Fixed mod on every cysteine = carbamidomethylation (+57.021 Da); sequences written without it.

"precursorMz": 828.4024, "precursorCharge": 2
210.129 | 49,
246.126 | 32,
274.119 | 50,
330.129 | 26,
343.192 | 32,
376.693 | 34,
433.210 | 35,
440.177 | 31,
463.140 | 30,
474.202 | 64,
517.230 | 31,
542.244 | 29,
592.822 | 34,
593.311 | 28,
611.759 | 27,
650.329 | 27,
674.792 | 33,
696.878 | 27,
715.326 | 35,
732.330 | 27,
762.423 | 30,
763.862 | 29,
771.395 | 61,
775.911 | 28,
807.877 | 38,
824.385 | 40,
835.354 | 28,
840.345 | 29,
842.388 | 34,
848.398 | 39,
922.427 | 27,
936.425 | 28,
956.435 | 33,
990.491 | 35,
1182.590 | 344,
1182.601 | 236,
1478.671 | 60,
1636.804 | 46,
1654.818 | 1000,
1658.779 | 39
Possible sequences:
1) LCAEPPTWVCTPPK | 0.60
Marked peaks:
| m/z | ion |
|---|---|
| 246.126 | a2 |
| 274.119 | b2 |
| 474.202 | b4 |
| 1182.601 | y10 |

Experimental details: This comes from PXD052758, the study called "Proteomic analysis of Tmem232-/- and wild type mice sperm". The sample originates from Mus musculus. Sample details: material: sperm from caudal epididymis; time: 8 weeks old; multiplexed genotypes: Tmem232 knockout and wild type. Proteins were digested with trypsin. What were the spectra measured on? timsTOF Pro. Fragment m/z values are singly charged equivalents where a charge could be assigned, and as recorded otherwise.